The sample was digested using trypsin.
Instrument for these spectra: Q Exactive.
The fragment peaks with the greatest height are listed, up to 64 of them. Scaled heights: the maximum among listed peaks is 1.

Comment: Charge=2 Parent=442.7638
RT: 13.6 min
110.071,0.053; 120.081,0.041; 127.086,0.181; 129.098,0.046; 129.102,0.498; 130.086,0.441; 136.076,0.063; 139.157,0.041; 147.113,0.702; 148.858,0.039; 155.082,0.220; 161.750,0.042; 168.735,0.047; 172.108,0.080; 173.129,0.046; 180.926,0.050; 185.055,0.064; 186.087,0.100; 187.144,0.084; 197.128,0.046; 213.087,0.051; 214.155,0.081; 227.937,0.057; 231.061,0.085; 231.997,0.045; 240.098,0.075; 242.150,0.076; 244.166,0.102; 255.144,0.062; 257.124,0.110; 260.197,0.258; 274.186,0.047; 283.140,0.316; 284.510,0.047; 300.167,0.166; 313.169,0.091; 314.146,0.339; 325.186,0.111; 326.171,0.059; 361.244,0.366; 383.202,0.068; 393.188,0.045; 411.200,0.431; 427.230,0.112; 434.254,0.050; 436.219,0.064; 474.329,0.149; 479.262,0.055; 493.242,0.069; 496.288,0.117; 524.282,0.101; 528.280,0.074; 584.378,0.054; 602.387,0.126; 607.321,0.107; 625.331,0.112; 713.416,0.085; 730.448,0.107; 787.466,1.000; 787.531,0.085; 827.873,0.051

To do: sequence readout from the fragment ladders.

Precursor neutral mass is 883.513 Da (m/z 442.7638, charge state 2+).

Beginning at water plus a proton (19.018), read the y ions from the C-terminus:
y1 147.113: +128.095 = K
y2 260.197: +113.084 = L/I
y3 361.244: +101.047 = T
y4 474.329: +113.085 = L/I
y5 602.387: +128.058 = Q
y6 730.448: +128.061 = Q
y7 787.466: +57.018 = G
The gap from the last y ion to the whole peptide (MH+) is 97.05, which corresponds to P

The b-ion series, read from the N-terminus, with a start of 1.007 (one proton):
b2 155.082: +154.075 = a gap, perhaps G + P
b3 283.140: +128.058 = Q
b4 411.200: +128.060 = Q
b5 524.282: +113.082 = L/I
b6 625.331: +101.049 = T
Going from the last b ion to the whole peptide (MH+ minus water): 241.18 = a gap, perhaps K + L/I

The spectrum matches PGQQITLK, whose calculated mass is 883.513 Da. The ladders do not distinguish L from I.

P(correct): 99%
Matched peaks: y(1) (147.113) | y(2) (260.197) | y(3) (361.244) | y(4) (474.329) | y(5) (602.387) | y(6) (730.448) | y(7) (787.466) | b(2) (155.082) | b(3) (283.140) | b(4) (411.200) | b(5) (524.282) | b(6) (625.331) | y(1)-H2O (129.102) | y(1)-NH3 (130.086) | y(5)-H2O (584.378) | y(6)-NH3 (713.416) | b(4)-H2O (393.188) | b(6)-H2O (607.321) | a(2) (127.086) | a(3) (255.144) | a(4) (383.202) | a(5) (496.288) | p-NH3^2+ (434.254) | internal-GQ (186.087) | internal-QI-CO (214.155) | internal-QI (242.150) | internal-QQ (257.124) | internal-GQQ (314.146) | internal-GQQI (427.230)